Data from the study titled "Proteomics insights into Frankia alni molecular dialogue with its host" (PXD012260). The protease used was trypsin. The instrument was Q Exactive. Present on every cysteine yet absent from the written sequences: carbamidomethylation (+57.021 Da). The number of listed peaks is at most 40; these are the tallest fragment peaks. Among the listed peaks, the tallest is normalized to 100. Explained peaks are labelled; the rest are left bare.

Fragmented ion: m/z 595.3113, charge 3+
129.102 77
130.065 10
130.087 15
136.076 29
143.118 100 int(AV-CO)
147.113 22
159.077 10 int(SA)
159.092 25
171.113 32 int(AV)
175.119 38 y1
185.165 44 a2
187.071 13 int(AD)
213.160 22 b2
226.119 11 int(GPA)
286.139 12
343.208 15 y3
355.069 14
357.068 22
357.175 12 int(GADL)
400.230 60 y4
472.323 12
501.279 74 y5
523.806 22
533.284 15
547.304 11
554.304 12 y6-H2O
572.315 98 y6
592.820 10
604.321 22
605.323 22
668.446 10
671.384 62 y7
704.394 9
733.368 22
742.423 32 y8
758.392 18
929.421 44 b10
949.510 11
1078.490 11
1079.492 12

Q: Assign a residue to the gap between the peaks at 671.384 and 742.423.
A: The difference is 71.039, which corresponds to alanine (A), residue mass 71.037.

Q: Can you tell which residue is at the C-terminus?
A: Residue: arginine (R).

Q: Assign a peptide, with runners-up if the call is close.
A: {"VLSADEAGADLAVATGPAR": 0.99}

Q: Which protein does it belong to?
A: Ribosome maturation factor RimP (rimP, Q0RDS1), residues 79 to 97.